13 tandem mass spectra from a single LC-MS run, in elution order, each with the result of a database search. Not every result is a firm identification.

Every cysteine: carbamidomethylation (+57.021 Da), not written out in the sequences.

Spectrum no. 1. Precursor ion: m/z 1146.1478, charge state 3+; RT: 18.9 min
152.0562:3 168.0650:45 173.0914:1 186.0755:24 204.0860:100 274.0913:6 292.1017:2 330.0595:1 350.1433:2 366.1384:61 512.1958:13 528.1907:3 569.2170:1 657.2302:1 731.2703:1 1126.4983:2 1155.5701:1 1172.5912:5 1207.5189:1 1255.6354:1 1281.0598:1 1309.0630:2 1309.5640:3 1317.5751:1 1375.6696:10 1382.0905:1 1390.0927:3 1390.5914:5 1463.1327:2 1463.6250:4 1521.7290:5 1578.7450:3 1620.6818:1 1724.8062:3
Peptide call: unassigned

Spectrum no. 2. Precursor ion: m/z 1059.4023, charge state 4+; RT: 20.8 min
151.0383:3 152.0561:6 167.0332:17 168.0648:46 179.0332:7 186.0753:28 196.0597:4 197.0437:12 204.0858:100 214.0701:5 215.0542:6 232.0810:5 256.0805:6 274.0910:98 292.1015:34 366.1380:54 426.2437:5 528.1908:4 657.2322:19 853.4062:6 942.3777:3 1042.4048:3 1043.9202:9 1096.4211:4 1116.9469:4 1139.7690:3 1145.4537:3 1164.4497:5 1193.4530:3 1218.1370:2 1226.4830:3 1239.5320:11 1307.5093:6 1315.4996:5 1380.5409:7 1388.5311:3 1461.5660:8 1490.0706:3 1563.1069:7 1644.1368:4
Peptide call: none found

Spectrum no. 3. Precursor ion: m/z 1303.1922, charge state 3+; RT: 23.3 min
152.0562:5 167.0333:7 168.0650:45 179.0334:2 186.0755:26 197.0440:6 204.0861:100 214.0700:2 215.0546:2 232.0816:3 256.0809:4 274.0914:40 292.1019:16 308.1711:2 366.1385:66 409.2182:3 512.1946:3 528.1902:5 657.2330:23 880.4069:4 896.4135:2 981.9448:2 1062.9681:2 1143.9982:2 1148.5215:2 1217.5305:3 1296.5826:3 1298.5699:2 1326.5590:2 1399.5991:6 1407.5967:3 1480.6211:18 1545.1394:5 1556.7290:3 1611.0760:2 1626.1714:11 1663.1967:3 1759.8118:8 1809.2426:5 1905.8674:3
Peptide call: VAHTPSSTDWVDN[+2350.8304]K, 90%
Error: -0.6 ppm
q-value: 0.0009
Order not shown by the fragments: V1-H3, P5-D9, W10-D12, N13-K14
Explained peaks: [(1148.5215, "y10"), (308.1711, "b3 +VAH"), (409.2182, "b4 +T"), (896.4135, "b9"), (1296.5826, "b12 +WVD"), (168.0650, "HexNAc-2H2O"), (186.0755, "HexNAc-H2O"), (204.0861, "HexNAc"), (274.0914, "NeuAc-H2O"), (292.1019, "NeuAc"), (366.1385, "HexHexNAc"), (512.1946, "HexHexNAcFuc"), (528.1902, "Hex2HexNAc"), (657.2330, "HexHexNAcNeuAc"), (880.4069, "Y1^2+"), (981.9448, "Y2^2+"), (1062.9681, "Y3^2+"), (1143.9982, "Y4^2+"), (1556.7290, "Y0"), (1759.8118, "Y1"), (1905.8674, "Y1+Fuc")]

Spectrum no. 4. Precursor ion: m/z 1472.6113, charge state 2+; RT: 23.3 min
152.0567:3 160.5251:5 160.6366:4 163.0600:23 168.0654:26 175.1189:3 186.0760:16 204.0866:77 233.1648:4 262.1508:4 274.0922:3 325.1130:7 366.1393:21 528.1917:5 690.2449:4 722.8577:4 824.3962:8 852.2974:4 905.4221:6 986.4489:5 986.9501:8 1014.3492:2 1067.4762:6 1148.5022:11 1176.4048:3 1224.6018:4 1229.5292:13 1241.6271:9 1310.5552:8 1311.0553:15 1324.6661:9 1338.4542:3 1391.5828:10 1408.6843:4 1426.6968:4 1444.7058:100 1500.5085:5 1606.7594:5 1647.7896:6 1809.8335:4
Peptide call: FINYNQTVSR carrying about 1703 Da of N-glycan of unsettled composition, 90%
Explained peaks: [(175.1189, "y1 +R"), (262.1508, "y2 +S"), (233.1648, "a2"), (168.0654, "HexNAc-2H2O"), (186.0760, "HexNAc-H2O"), (204.0866, "HexNAc"), (366.1393, "HexHexNAc"), (528.1917, "Hex2HexNAc"), (722.8577, "Y1^2+"), (824.3962, "Y2^2+"), (905.4221, "Y3^2+"), (986.4489, "Y4^2+"), (1067.4762, "Y5^2+"), (1241.6271, "Y0"), (1444.7058, "Y1"), (1647.7896, "Y2"), (1809.8335, "Y3"), (986.9501, "Y4^2+ iso1")]

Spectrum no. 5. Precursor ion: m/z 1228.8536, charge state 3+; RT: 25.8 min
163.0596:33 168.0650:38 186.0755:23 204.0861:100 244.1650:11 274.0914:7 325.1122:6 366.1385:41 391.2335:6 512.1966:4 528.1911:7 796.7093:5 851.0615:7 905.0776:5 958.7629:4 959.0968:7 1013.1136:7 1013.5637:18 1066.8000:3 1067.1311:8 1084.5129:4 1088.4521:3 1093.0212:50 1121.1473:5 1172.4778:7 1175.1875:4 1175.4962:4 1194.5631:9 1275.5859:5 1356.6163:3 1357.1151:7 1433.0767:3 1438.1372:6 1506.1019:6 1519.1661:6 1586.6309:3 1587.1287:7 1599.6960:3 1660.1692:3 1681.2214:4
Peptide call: no confident match

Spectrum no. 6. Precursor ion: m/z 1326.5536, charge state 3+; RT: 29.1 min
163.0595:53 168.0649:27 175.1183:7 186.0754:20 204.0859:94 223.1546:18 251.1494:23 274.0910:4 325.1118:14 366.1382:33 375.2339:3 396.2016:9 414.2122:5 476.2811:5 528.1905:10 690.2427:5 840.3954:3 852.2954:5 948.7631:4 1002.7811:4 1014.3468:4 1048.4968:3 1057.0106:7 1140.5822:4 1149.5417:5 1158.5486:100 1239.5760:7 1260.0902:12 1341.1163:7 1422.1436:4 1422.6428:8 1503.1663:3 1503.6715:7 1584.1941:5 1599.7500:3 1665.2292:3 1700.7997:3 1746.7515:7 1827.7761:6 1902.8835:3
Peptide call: HLYTTTGGETDFTNVTSLR with an N-glycan of about 1865 Da, composition not settled, 90%
Explained peaks: [(175.1183, "y1 +R"), (375.2339, "y3 +SL"), (476.2811, "y4 +T"), (251.1494, "b2 +HL"), (414.2122, "b3 +Y"), (396.2016, "b3-H2O"), (223.1546, "a2"), (168.0649, "HexNAc-2H2O"), (186.0754, "HexNAc-H2O"), (204.0859, "HexNAc"), (366.1382, "HexHexNAc"), (528.1905, "Hex2HexNAc"), (840.3954, "Y2^3+"), (1057.0106, "Y0^2+"), (1158.5486, "Y1^2+"), (1260.0902, "Y2^2+"), (1341.1163, "Y3^2+"), (1422.1436, "Y4^2+"), (1503.1663, "Y5^2+"), (1422.6428, "Y4^2+ iso1"), (1503.6715, "Y5^2+ iso1")]

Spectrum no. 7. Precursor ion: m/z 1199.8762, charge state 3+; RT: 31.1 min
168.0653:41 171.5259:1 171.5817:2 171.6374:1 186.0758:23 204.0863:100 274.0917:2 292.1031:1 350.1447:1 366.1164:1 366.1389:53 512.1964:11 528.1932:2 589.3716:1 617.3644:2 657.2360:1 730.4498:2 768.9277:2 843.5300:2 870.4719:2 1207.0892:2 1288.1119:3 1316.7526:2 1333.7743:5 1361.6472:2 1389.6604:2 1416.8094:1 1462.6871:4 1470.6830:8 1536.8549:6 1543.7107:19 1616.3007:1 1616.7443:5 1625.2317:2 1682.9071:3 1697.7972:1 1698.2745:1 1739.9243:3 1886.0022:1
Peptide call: KLDFIILN[+2262.8143]ETK with an M+1 precursor, 90%
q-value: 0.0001
Order not shown by the fragments: K1-I5, N8-K11
Explained peaks: [(617.3644, "b5"), (730.4498, "b6 +I"), (843.5300, "b7 +L"), (589.3716, "a5"), (168.0653, "HexNAc-2H2O"), (186.0758, "HexNAc-H2O"), (204.0863, "HexNAc"), (274.0917, "NeuAc-H2O"), (292.1031, "NeuAc"), (366.1389, "HexHexNAc"), (512.1964, "HexHexNAcFuc"), (528.1932, "Hex2HexNAc"), (657.2360, "HexHexNAcNeuAc"), (768.9277, "Y1^2+"), (870.4719, "Y2^2+"), (1333.7743, "Y0"), (1536.8549, "Y1"), (1682.9071, "Y1+Fuc"), (1739.9243, "Y2"), (1886.0022, "Y2+Fuc")]

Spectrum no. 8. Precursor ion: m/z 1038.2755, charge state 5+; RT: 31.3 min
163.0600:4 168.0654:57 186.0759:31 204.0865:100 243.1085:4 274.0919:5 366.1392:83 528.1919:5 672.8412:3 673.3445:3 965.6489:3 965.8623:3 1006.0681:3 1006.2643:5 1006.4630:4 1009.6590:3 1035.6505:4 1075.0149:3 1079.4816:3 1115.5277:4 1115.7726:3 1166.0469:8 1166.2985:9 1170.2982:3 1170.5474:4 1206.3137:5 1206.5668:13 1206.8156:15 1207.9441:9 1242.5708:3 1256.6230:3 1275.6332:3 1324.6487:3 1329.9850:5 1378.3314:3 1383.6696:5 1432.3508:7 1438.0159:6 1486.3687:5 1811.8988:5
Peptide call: not identified

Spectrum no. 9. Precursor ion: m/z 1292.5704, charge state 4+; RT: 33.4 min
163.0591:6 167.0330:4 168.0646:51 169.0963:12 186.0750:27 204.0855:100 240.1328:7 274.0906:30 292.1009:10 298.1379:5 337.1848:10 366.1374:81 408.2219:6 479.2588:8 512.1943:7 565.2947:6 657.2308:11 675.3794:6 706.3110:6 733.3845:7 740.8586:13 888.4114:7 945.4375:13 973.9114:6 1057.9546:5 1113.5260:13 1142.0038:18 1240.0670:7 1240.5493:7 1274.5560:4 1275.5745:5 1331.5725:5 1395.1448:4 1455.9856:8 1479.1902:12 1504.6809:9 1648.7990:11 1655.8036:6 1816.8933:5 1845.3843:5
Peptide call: unidentified

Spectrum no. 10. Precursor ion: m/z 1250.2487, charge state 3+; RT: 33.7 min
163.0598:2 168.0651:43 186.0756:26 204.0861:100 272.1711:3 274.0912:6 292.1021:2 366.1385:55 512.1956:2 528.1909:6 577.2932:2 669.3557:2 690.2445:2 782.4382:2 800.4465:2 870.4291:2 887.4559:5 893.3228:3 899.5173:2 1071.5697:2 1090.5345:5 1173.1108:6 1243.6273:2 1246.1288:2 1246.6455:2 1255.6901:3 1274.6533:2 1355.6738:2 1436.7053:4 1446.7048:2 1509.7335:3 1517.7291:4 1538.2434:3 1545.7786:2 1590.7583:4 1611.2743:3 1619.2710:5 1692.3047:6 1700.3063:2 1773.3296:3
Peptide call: SLTQGSLIVGDLAPVNGTSQGK carrying about 1607 Da of N-glycan of unsettled composition, 90%
Explained peaks: [(577.2932, "y6"), (887.4559, "y9 +PVN"), (1243.6273, "y13"), (800.4465, "b8"), (899.5173, "b9 +V"), (1071.5697, "b11 +GD"), (1255.6901, "b13 +LA"), (870.4291, "y9-NH3"), (669.3557, "b7-H2O"), (782.4382, "b8-H2O"), (168.0651, "HexNAc-2H2O"), (186.0756, "HexNAc-H2O"), (204.0861, "HexNAc"), (366.1385, "HexHexNAc"), (512.1956, "HexHexNAcFuc"), (528.1909, "Hex2HexNAc"), (1173.1108, "Y1^2+"), (1274.6533, "Y2^2+"), (1355.6738, "Y3^2+"), (1436.7053, "Y4^2+"), (1517.7291, "Y5^2+")]

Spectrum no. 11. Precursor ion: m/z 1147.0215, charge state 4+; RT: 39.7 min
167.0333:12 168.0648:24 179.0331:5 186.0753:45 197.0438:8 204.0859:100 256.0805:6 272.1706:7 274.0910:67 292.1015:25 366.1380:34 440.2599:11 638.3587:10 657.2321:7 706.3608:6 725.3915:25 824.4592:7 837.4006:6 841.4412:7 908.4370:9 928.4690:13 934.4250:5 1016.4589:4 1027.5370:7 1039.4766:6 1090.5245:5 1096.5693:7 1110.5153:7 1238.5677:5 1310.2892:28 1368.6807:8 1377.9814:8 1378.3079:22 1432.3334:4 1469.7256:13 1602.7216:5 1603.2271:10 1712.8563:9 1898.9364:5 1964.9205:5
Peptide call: GVAHNNLMAMAQETGDNLYWGSVTGSQSNAVSPTPAPR with O-linked sugar of composition HexNAc1Hex1NeuAc1 (+656.228 Da); the site is not settled, 90%
Explained peaks: [(272.1706, "y2 +PR"), (440.2599, "y4 +PA"), (638.3587, "y6 +PT"), (725.3915, "y7 +S"), (824.4592, "y8 +V"), (1096.5693, "y11 +SNA"), (1368.6807, "y14 +GSQ"), (1469.7256, "y15 +T"), (1712.8563, "y18 +GSV"), (1898.9364, "y19 +W"), (706.3608, "b7"), (837.4006, "b8 +M"), (908.4370, "b9 +A"), (1039.4766, "b10 +M"), (1110.5153, "b11 +A"), (1238.5677, "b12 +Q"), (934.4250, "b18^2+"), (1602.7216, "b31^2+"), (1603.2271, "y31-H2O^2+"), (168.0648, "HexNAc-2H2O"), (186.0753, "HexNAc-H2O"), (204.0859, "HexNAc"), (274.0910, "NeuAc-H2O"), (292.1015, "NeuAc"), (366.1380, "HexHexNAc"), (657.2321, "HexHexNAcNeuAc"), (1310.2892, "Y0^3+"), (1377.9814, "Y1^3+"), (1964.9205, "Y0^2+"), (1378.3079, "Y1^3+ iso1")]

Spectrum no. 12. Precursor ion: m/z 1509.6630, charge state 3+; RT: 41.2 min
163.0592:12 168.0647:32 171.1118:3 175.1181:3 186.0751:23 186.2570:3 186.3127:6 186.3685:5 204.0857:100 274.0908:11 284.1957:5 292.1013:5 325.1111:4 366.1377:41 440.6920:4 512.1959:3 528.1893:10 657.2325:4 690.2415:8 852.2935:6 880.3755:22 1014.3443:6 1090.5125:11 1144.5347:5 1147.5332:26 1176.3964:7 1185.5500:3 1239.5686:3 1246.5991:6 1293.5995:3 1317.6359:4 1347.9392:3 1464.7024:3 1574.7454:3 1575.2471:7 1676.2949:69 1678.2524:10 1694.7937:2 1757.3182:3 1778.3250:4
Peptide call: AVIFFGDQEHPNVTEFAVGPLPGPCYMR plus an N-glycan near 1378 Da; its composition is open, 90%
Explained peaks: [(175.1181, "y1 +R"), (880.3755, "y7"), (440.6920, "y7^2+"), (1090.5125, "y9 +PL"), (1147.5332, "y10 +G"), (1246.5991, "y11 +V"), (1317.6359, "y12 +A"), (1464.7024, "y13 +F"), (1694.7937, "y15 +TE"), (171.1118, "b2 +AV"), (284.1957, "b3 +I"), (1144.5347, "b10"), (168.0647, "HexNAc-2H2O"), (186.0751, "HexNAc-H2O"), (204.0857, "HexNAc"), (366.1377, "HexHexNAc"), (528.1893, "Hex2HexNAc"), (1185.5500, "Y2^3+"), (1239.5686, "Y3^3+"), (1574.7454, "Y0^2+"), (1676.2949, "Y1^2+"), (1575.2471, "Y0^2+ iso1")]

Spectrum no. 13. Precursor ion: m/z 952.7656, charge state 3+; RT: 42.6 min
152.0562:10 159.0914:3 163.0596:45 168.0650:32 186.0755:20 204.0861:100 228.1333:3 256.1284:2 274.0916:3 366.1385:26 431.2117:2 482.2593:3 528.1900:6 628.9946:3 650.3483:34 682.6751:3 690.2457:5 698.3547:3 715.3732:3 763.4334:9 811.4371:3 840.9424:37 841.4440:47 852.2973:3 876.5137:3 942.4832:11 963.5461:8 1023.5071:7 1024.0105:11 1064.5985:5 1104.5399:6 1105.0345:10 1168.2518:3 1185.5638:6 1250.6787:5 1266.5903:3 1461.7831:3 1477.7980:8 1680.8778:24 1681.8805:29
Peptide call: LN[+1378.4757]WTSLLPASFTK, 90%
Error: +0.6 ppm
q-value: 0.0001
Order not shown by the fragments: L1-N2, P8-A9, S10-K13
Explained peaks: [(482.2593, "y4"), (650.3483, "y6 +PA"), (763.4334, "y7 +L"), (876.5137, "y8 +L"), (963.5461, "y9 +S"), (1064.5985, "y10 +T"), (1250.6787, "y11 +W"), (228.1333, "b2 +LN"), (715.3732, "b6"), (698.3547, "b6-NH3"), (811.4371, "b7-NH3"), (168.0650, "HexNAc-2H2O"), (186.0755, "HexNAc-H2O"), (204.0861, "HexNAc"), (366.1385, "HexHexNAc"), (528.1900, "Hex2HexNAc"), (682.6751, "Y3^3+"), (840.9424, "Y1^2+"), (942.4832, "Y2^2+"), (1023.5071, "Y3^2+"), (1104.5399, "Y4^2+"), (1185.5638, "Y5^2+"), (1477.7980, "Y0"), (1680.8778, "Y1"), (256.1284, "internal PAS"), (159.0914, "Imm-W"), (841.4440, "Y1^2+ iso1"), (1024.0105, "Y3^2+ iso1"), (1105.0345, "Y4^2+ iso1"), (1681.8805, "Y1 iso1")]

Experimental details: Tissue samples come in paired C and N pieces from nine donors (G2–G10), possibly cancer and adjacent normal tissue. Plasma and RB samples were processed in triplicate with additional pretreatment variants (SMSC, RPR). Proteins digested either in solution (ISD) or by protein aggregation capture (PAC); optional plasma pretreatments coded SMSC and RPR; LC-MS/MS proteomics. The protease used was trypsin. Spectra were acquired by HCD fragmentation.